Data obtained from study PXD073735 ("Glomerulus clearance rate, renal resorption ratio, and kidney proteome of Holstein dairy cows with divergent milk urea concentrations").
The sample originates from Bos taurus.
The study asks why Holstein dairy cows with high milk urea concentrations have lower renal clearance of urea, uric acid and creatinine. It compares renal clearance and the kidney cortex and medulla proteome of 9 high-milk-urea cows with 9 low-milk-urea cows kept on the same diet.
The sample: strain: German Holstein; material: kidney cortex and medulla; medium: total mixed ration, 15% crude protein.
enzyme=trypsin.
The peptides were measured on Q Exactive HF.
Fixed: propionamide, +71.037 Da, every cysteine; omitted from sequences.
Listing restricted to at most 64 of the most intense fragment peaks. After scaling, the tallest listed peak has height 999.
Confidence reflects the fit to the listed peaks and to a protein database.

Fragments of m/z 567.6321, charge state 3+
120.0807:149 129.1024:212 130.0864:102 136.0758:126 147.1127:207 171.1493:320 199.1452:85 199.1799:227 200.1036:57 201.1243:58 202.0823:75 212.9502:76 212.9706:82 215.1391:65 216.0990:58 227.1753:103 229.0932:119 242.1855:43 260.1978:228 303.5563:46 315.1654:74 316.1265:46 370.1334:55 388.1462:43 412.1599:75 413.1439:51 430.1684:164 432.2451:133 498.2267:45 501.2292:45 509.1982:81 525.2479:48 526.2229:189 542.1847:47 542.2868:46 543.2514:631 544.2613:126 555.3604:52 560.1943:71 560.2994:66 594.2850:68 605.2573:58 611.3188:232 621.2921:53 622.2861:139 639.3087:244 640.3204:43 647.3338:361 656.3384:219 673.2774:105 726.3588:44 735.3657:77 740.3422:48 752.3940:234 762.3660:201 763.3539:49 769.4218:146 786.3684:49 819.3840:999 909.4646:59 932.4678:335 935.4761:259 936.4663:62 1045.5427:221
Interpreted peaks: y1 (147.1127) | y2 (260.1978) | y4 (432.2451) | y5 (560.2994) | y6 (647.3338) | y7 (762.3660) | y8 (819.3840) | y9 (932.4678) | y10 (1045.5427) | b2 (229.0932) | b3 (316.1265) | b4 (430.1684) | b5 (543.2514) | b6 (656.3384) | b7 (769.4218) | y1-18 (129.1024) | y1-17 (130.0864) | y2-18 (242.1855) | y5-18 (542.2868) | y6-18^2 (315.1654) | b4-18 (412.1599) | b4-17 (413.1439) | b5-18 (525.2479) | b5-17 (526.2229) | b6-17 (639.3087) | b7-17 (752.3940) | internal-II-28 (199.1799) | internal-NS (202.0823) | internal-SQ (216.0990) | internal-II (227.1753) | internal-GDSQ (388.1462)
Peptide: NNSNIILLGDSQGDLK
Chance of being right: 99%
Alternatives: none
Modified residues: none
Chemical formula: C71H121N21O27
Calculated monoisotopic mass: 1699.8741 Da
Precursor mass error: +0.2 ppm
Backbone bonds with an ion: 13 of 15
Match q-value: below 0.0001
Residues the ladder does not order: G13-D14